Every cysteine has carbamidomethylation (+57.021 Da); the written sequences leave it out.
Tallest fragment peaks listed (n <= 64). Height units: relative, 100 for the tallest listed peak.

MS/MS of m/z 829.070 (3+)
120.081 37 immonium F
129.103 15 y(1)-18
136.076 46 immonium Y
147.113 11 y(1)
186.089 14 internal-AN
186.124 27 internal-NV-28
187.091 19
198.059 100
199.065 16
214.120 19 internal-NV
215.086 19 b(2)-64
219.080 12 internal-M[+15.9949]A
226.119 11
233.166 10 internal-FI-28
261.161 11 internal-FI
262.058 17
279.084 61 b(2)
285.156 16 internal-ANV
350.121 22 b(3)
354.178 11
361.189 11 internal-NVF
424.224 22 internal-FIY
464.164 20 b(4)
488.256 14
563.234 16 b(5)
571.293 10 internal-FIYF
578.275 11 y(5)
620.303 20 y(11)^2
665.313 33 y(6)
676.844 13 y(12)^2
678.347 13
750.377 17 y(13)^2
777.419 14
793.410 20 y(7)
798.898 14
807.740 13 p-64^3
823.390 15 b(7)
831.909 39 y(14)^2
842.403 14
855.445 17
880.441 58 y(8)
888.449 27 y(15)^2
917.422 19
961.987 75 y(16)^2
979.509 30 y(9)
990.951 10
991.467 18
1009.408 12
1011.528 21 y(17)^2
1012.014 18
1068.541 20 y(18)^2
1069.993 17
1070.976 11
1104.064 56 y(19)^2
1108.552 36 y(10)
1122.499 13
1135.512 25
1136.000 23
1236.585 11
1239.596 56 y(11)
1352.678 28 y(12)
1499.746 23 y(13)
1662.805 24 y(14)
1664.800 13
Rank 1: MM[+15.9949]ANVFIYFIMEVSKSSSQEK
Estimated probability: 80%
Other possibilities: M[+15.9949]MANVFIYFIMEVSKSSSQEK (15%)
These differ only in where the modification sits.
Protein match: N-acetyllactosaminide beta-1,3-N-acetylglucosaminyltransferase 2 (B3GNT2, Q9NY97); Location: 15-35; Measured neutral mass: 2484.188 Da

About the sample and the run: The biological source of the sample is Homo sapiens. Spectra were acquired by HCD fragmentation.